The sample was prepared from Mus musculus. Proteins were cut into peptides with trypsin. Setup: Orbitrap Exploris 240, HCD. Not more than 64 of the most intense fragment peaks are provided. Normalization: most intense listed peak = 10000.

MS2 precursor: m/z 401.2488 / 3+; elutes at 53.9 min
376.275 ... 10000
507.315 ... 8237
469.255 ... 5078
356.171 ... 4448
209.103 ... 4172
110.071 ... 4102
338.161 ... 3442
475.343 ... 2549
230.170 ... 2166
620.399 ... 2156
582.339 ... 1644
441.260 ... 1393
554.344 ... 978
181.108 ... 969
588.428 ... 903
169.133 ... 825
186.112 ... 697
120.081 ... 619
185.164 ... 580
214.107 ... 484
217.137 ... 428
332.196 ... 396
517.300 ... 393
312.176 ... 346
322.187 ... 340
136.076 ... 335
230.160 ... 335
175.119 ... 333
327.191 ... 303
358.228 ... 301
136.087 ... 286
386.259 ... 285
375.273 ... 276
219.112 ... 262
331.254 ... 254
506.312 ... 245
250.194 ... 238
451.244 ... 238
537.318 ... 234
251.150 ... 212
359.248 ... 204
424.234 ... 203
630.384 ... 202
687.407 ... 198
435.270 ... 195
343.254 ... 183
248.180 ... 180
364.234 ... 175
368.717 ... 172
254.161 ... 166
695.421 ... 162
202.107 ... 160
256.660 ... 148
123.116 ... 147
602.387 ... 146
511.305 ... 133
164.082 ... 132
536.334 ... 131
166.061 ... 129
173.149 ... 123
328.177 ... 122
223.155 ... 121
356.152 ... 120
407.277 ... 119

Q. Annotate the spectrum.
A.
376.275: y_1 +K(+229.16)
507.315: y_2 +M
254.161: y_2 2+
620.399: y_3 +L
209.103: b_2 +HA
356.171: b_3 +F
469.255: b_4 +L
582.339: b_5 +I
695.421: b_6 +L
359.248: y_1-NH3
602.387: y_3-H2O
338.161: b_3-H2O
451.244: b_4-H2O
181.108: a_2
328.177: a_3
441.260: a_4
554.344: a_5
219.112: internal AF
332.196: internal AFL
110.071: imm(H)
120.081: imm(F)
230.170: tag ion

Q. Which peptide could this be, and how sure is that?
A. HAFLILMK(+229.16)
Match confidence: 99%
Could also be: none found

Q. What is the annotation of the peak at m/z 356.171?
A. The m/z 356.171 peak is b_3, meaning the first 3 residues (HAF), charge 1+.